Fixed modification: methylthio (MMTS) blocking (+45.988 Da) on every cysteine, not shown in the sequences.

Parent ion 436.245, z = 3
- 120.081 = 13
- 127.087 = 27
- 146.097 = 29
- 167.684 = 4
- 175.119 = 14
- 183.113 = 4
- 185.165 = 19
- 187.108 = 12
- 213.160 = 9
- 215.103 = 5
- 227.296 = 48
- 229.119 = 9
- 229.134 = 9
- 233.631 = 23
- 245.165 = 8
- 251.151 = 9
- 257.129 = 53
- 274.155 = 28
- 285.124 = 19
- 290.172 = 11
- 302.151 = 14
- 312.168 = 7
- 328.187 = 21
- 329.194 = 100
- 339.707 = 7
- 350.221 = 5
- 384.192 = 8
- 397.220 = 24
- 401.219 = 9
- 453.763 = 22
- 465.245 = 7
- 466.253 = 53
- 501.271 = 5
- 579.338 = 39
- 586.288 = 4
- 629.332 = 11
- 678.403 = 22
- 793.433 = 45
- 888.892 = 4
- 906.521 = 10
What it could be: {"(+26.02)-QFVIDVLHPGR": "leaning, 80%"}
Measured neutral mass: 1305.713 Da
Peak assignments:
m/z 120.081: imm. F
m/z 127.087: a(1)
m/z 175.119: y(1)
m/z 185.165: int(VI-CO)
m/z 187.108: int(DV-CO)
m/z 213.160: int(VI)
m/z 215.103: int(DV)
m/z 229.119: int(ID)
m/z 233.631: y(4)++
m/z 251.151: int(LH)
m/z 274.155: a(2)
m/z 285.124: b(2)-NH3
m/z 290.172: y(5)++
m/z 302.151: b(2)
m/z 312.168: y(3)-NH3
m/z 328.187: int(VID)
m/z 329.194: y(3)
m/z 339.707: y(6)++
m/z 350.221: int(VLH)
m/z 384.192: b(3)-NH3
m/z 397.220: y(7)++
m/z 401.219: b(3)
m/z 453.763: y(8)++
m/z 465.245: int(DVLH)
m/z 466.253: y(4)
m/z 579.338: y(5)
m/z 629.332: b(5)
m/z 678.403: y(6)
m/z 793.433: y(7)
m/z 906.521: y(8)

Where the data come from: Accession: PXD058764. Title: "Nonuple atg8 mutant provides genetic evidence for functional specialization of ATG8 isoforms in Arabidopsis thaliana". Sampled organism(s): Arabidopsis thaliana. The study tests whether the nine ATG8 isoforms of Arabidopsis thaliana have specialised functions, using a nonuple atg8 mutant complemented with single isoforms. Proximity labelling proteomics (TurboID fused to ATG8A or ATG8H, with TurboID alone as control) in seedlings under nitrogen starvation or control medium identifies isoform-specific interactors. Experimental condition: strain: Col-0; material: seedlings, 7-day-old; extract: streptavidin pull-down of biotinylated proteins, on-bead trypsin digest. The proteins underwent trypsin digestion. Setup: Orbitrap Exploris 480, HCD.